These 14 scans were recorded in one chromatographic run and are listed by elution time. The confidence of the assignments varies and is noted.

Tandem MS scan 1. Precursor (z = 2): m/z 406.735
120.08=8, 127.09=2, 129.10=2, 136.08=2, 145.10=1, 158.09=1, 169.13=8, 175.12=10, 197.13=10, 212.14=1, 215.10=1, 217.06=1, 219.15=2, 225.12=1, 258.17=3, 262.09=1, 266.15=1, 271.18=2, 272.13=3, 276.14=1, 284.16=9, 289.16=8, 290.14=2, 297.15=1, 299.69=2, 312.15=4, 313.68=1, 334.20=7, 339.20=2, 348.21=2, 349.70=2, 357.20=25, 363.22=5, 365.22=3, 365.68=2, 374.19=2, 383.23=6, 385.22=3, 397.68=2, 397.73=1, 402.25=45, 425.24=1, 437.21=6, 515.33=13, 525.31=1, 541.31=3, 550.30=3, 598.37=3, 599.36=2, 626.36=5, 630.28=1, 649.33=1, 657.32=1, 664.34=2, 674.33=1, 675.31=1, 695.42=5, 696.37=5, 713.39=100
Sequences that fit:
1. VDT(-h2o)ILNR: fairly high, 90%
Chemical formula: C35H61N11O11
Calculated monoisotopic mass: 811.4552 Da
Bond coverage: 6 of 6
Precursor neutral mass: 811.455 Da
Residues whose order the peaks leave open: none
Fragment ions: y1-17 (158.09); int. T(-h2o)I-28 (169.13); y1 (175.12); int. T(-h2o)I (197.13); b2 (215.10); y4^2+ (258.17); y2-17 (272.13); y2 (289.16); y5^2+ (299.69); int. DT(-h2o)I (312.15); y6^2+ (357.20); y3-17 (385.22); prec-18^2+ (397.73); y3 (402.25); int. DT(-h2o)IL (425.24); y4 (515.33); y5 (598.37); y6-17 (696.37); y6 (713.39)

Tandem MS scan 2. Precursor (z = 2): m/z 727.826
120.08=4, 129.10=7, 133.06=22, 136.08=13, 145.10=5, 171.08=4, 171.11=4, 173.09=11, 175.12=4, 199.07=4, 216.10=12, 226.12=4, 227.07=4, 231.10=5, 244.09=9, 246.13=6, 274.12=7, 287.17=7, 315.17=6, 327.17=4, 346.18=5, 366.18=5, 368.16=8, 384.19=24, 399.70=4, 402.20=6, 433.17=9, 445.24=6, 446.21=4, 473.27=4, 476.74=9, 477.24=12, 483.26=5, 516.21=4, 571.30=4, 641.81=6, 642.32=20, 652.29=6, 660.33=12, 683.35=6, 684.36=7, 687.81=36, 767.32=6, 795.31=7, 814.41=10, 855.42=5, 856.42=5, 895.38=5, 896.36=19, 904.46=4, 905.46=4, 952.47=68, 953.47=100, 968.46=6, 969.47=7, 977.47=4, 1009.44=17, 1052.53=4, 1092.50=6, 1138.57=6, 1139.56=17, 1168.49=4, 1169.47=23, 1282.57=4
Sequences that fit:
1. TPFVTNPGYDTEN: high, 99%
Chemical formula: C64H91N15O24
Calculated monoisotopic mass: 1453.6361 Da
Bond coverage: 7 of 12
Precursor neutral mass: 1453.637 Da
Specificity: one end was not made by the enzyme
Residues whose order the peaks leave open: T1-F3, T5-N6, P7-G8, T11-E12
Fragment ions: Imm-F (120.08); y1 (133.06); Imm-Y (136.08); a2 (171.11); y2-18 (244.09); b3 (346.18); b4 (445.24); b6-18 (642.32); b6 (660.33); y7 (795.31); b8 (814.41); b9 (977.47); b10 (1092.50)

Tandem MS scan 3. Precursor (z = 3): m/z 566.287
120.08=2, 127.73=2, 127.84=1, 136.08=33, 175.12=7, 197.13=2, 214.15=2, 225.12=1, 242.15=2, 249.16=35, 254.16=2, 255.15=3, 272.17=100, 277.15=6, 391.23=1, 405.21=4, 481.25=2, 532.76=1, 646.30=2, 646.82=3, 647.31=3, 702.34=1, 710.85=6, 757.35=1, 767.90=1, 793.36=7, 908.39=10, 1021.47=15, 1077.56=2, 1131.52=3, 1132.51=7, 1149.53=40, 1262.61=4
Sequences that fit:
1. YIQIDFNRPYDPR: high, 99%
Chemical formula: C78H113N21O22
Calculated monoisotopic mass: 1695.8369 Da
Bond coverage: 6 of 12
Precursor neutral mass: 1695.839 Da
Specificity: one end was not made by the enzyme
Residues whose order the peaks leave open: Y1-I2, I4-D5, F6-R8, P9-D11
Fragment ions: Imm-F (120.08); Imm-Y (136.08); y1 (175.12); int. IQ-28 (214.15); int. IQ (242.15); a2 (249.16); y2-18 (254.16); y2-17 (255.15); y2 (272.17); b2 (277.15); b3 (405.21); y8^2+ (532.76); y10^2+ (646.82); y5 (647.31); y11-17^2+ (702.34); y11^2+ (710.85)

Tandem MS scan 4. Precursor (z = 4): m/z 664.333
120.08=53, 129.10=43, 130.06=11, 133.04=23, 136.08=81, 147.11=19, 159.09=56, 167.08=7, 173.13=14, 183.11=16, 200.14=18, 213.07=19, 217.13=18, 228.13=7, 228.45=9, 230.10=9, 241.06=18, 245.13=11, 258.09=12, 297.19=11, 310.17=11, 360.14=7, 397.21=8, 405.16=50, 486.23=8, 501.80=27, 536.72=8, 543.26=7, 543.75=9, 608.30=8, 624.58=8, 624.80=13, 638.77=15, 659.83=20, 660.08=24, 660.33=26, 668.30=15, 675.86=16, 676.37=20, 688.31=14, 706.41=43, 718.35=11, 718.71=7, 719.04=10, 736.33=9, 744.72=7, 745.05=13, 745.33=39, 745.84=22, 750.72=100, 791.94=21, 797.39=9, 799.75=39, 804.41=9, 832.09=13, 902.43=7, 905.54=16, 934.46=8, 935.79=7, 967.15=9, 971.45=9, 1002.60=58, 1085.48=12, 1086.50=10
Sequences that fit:
1. C(cam)PFPSRPDN(deam)GFVNYPAKPVLSYK: fairly high, 90%
Chemical formula: C123H180N30O34S
Calculated monoisotopic mass: 2653.2999 Da
Bond coverage: 13 of 22
Precursor neutral mass: 2653.303 Da
Residues whose order the peaks leave open: P4-N9, G10-F11, A16-K17, P18-L20
Fragment ions: Imm-F (120.08); y1-18 (129.10); a1 (133.04); Imm-Y (136.08); y1 (147.11); int. AK (200.14); int. PF-28 (217.13); a2 (230.10); int. PF (245.13); b2 (258.09); int. PAK (297.19); y2 (310.17); y3 (397.21); b3 (405.16); y9^2+ (501.80); b9^2+ (536.72); b11^2+ (638.77); prec-18^4+ (659.83); prec-17^4+ (660.08); prec-17^4+ iso1 (660.33); int. PSRPDN(deam) (668.30); b12^2+ (688.31); y6 (706.41); b13-18^2+ (736.33); b13^2+ (745.33); y20^3+ (750.72); y14^2+ (791.94); y21^3+ (799.75); y22^3+ (832.09); y8 (905.54); y9 (1002.60)

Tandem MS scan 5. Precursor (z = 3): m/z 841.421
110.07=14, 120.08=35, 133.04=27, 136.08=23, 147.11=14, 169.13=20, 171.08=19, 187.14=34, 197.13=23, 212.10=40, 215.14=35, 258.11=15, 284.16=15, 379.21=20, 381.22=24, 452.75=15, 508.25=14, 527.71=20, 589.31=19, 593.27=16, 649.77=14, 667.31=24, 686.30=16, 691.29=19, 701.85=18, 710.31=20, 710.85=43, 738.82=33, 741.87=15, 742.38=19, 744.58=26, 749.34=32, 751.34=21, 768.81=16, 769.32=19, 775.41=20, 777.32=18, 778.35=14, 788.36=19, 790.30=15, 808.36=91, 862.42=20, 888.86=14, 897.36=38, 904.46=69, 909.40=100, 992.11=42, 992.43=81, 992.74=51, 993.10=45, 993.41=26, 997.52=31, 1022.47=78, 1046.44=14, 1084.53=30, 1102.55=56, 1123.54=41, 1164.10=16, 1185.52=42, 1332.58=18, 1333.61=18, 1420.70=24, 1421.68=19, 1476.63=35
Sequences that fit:
1. LQHPEGIEPTPSLTLTGQDEFGR: fairly high, 90%
Chemical formula: C110H172N30O38
Calculated monoisotopic mass: 2521.2449 Da
Bond coverage: 10 of 22
Precursor neutral mass: 2521.241 Da
Specificity: one end was not made by the enzyme
Residues whose order the peaks leave open: L1-H3, P4-I7, P9-T10, P11-L13, Q18-D19, E20-R23
Fragment ions: Imm-H (110.07); Imm-F (120.08); b3 (379.21); y4 (508.25); y13-18^2+ (701.85); y13^2+ (710.85); b14-18^2+ (741.87); b14-17^2+ (742.38); y6 (751.34); b7 (775.41); y7 (808.36); b8 (904.46); y8 (909.40); y9 (1022.47); b10-18 (1084.53); b10 (1102.55); y10 (1123.54); y13 (1420.70)

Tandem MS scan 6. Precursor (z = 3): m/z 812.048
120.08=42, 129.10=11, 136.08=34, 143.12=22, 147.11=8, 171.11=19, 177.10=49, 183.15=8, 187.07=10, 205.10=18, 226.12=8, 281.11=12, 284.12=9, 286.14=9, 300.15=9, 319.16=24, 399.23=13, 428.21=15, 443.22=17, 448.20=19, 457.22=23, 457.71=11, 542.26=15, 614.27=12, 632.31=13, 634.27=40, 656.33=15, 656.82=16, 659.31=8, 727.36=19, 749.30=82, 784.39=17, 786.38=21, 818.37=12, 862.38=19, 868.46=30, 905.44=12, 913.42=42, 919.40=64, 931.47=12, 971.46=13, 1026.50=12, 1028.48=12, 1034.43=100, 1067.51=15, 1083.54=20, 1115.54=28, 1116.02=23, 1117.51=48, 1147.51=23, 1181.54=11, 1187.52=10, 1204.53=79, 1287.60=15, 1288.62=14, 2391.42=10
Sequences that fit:
1. GFP(ox)GEKGELGEIGLDGLDGEEGDK: medium, 65%
Precursor neutral mass: 2433.122 Da
Fragment ions: Imm-F (120.08); y1-18 (129.10); int. LG-28 (143.12); y1 (147.11); int. LG (171.11); a2 (177.10); int. GE (187.07); b2 (205.10); int. GLD (286.14); int. GEL (300.15); y3 (319.16); int. IGLD (399.23); int. P(ox)GEK (428.21); y4 (448.20); b9-18^2+ (457.22); b9-17^2+ (457.71); b6 (632.31); y6 (634.27); y13^2+ (659.31); y7 (749.30); b8 (818.37); y8 (862.38); y9 (919.40); b9 (931.47); b10-17 (971.46); y10 (1034.43); b11 (1117.51); y11 (1147.51); y12-17 (1187.52); y12 (1204.53)

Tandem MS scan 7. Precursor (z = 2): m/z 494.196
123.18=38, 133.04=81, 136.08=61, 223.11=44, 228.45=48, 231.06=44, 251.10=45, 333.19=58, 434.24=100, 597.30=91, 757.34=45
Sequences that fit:
1. DDC(cam)YTSAR: high, 99%
Chemical formula: C38H58N12O17S
Calculated monoisotopic mass: 986.3764 Da
Bond coverage: 4 of 7
Precursor neutral mass: 986.377 Da
Specificity: one end was not made by the enzyme
Residues whose order the peaks leave open: S6-R8
Fragment ions: Imm-C(cam) (133.04); Imm-Y (136.08); b2 (231.06); y3 (333.19); y4 (434.24); y5 (597.30); y6 (757.34)

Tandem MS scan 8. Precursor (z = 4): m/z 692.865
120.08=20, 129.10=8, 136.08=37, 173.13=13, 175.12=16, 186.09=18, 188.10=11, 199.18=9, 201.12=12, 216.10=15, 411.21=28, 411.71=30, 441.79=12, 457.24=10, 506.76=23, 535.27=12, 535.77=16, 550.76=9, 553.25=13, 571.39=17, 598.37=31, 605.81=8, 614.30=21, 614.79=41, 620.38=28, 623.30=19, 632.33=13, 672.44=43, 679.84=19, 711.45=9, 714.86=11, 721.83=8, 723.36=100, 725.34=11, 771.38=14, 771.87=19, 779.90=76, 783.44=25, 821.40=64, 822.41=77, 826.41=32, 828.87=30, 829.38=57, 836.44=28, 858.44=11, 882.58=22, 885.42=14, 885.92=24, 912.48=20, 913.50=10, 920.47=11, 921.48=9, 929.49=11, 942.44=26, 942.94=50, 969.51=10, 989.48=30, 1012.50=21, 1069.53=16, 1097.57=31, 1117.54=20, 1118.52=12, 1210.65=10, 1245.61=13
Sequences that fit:
1. GLT(-h2o)PGVIYEGQLISIQQYGHQEVTR: medium, 75%
2. GLTPGVIYE(-h2o)GQLISIQQYGHQEVTR: very low, 5%
Precursor neutral mass: 2767.431 Da
Fragment ions for the leading candidate: Imm-Y (136.08); int. IS-28 (173.13); y1 (175.12); int. GQ (186.09); int. IS (201.12); y9-17^2+ (550.76); y10-18^2+ (614.30); y10-17^2+ (614.79); b7 (620.38); y10^2+ (623.30); y5 (632.33); y11^2+ (679.84); y12-17^2+ (714.86); y12^2+ (723.36); y13-17^2+ (771.38); y13^2+ (779.90); b8 (783.44); y7 (826.41); y14^2+ (836.44); b9 (912.48); y16-17^2+ (920.47); b10 (969.51); y8 (989.48); b11 (1097.57); y9 (1117.54); b12 (1210.65); y10 (1245.61)

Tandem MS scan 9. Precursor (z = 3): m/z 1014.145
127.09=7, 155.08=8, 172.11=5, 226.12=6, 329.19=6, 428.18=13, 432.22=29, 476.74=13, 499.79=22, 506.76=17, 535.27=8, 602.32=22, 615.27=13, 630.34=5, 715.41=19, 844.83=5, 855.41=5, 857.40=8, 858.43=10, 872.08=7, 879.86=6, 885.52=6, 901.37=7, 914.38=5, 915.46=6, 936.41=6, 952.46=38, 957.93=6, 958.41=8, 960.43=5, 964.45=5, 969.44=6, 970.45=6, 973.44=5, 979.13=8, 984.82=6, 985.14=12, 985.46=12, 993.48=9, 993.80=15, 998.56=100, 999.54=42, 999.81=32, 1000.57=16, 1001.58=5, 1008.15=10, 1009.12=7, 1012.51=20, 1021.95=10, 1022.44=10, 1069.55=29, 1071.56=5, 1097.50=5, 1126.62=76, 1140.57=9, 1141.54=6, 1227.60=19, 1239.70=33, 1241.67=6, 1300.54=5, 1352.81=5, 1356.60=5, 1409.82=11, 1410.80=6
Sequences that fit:
1. GDQGLAGFPGSPGEKGEKGSAGTPGMPGSPGPR isolated at M+3: low, 45%
2. GDQ(deam)GLAGFPGSPGEKGEKGSAGTPGMPGSPGPR isolated at M+2: very low, 15%
Precursor neutral mass: 3039.413 Da (M+3 peak)
Fragment ions for the leading candidate: y3 (329.19); y10^2+ (476.74); y9 (855.41); y10 (952.46); b21^2+ (964.45); b11-18 (969.44); b11-18 iso1 (970.45); b13 (1141.54)

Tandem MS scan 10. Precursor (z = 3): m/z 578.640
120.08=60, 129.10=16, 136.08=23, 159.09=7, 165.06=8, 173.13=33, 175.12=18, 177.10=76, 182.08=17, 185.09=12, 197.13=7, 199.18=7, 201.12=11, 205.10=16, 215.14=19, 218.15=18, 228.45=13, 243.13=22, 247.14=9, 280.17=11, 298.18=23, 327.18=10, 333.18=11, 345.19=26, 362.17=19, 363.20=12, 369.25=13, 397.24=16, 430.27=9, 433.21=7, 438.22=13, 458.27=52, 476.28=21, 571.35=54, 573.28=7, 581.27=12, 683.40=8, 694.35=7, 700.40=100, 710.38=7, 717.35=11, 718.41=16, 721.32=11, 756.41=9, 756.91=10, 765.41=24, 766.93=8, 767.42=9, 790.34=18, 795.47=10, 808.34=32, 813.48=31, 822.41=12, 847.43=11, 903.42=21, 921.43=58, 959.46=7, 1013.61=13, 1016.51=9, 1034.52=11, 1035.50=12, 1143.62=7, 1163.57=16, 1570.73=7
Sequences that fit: unassigned
Precursor neutral mass: 1732.898 Da

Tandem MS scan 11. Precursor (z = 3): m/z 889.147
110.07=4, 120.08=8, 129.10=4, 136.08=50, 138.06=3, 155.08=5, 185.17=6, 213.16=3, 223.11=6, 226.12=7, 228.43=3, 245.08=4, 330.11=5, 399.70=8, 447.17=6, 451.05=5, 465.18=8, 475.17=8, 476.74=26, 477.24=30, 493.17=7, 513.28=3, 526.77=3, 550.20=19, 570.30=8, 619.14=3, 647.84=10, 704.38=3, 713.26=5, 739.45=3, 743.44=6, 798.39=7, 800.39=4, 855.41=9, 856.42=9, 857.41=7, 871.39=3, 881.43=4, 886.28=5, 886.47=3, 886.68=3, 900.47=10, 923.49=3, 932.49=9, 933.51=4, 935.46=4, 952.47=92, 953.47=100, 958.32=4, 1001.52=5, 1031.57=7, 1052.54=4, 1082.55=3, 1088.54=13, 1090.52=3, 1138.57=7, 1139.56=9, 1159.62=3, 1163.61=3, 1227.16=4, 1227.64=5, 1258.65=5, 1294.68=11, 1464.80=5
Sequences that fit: unknown
Precursor neutral mass: 2664.419 Da

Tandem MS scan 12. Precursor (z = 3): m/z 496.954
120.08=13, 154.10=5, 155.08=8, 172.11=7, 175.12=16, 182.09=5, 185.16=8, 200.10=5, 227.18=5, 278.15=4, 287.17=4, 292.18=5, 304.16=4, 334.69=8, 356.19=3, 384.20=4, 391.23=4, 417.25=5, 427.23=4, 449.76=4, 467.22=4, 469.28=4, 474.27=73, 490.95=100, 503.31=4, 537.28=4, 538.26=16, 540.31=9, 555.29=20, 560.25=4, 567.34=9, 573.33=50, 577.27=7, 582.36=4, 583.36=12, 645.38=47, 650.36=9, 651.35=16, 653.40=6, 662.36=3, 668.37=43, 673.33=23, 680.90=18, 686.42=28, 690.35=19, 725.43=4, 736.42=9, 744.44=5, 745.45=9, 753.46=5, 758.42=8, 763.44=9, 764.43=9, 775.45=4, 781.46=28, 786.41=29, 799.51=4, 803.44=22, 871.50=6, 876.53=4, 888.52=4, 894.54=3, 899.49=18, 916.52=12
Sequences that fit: no peptide assigned
Precursor neutral mass: 1487.840 Da

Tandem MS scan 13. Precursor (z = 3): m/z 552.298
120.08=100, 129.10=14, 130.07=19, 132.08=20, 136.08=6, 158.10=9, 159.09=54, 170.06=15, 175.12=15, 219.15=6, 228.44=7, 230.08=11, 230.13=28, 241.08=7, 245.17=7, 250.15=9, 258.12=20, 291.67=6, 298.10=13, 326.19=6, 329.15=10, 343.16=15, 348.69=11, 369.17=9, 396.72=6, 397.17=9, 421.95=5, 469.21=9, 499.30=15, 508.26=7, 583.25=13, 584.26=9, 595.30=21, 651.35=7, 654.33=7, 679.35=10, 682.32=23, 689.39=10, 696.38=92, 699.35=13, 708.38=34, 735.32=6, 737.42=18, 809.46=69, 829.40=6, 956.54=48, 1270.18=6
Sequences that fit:
1. WALDNVFLNT(-h2o)PNLR: fairly high, 90%
Chemical formula: C77H115N21O20
Calculated monoisotopic mass: 1653.8627 Da
Bond coverage: 7 of 13
Precursor neutral mass: 1653.872 Da
Residues whose order the peaks leave open: W1-A2, L3-V6, P11-L13
Fragment ions: Imm-F (120.08); Imm-W (159.09); y1 (175.12); int. DN (230.08); a2 (230.13); y4^2+ (250.15); b2 (258.12); y5^2+ (291.67); int. DNV (329.15); int. LDN (343.16); y6^2+ (348.69); y7-17^2+ (396.72); y4 (499.30); b5-17 (583.25); y6-17 (679.35); b6-17 (682.32); y6 (696.38); b6 (699.35); y7 (809.46); b7-17 (829.40); y8 (956.54)

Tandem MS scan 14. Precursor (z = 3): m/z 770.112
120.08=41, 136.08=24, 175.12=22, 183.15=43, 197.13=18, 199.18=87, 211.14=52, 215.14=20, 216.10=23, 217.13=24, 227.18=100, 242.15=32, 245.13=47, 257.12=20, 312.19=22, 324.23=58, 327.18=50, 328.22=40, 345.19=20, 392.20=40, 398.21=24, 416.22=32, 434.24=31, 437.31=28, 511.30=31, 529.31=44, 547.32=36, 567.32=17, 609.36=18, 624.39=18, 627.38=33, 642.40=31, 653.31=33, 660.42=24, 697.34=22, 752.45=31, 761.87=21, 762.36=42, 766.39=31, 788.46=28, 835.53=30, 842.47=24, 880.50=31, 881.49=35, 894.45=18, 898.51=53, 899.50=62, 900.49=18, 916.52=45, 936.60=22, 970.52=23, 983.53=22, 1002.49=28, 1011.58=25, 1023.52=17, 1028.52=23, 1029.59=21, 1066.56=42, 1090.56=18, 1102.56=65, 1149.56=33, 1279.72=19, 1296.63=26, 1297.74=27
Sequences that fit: no reliable match
Precursor neutral mass: 2307.314 Da

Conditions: Species of origin: Rattus norvegicus. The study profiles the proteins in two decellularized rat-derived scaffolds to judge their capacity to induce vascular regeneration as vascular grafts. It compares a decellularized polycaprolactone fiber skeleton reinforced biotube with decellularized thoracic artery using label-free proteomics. Conditions of this sample: material: decellularized polycaprolactone fiber reinforced biotube. Digestion protease: trypsin. MS/MS on Orbitrap Fusion, fragmentation by HCD.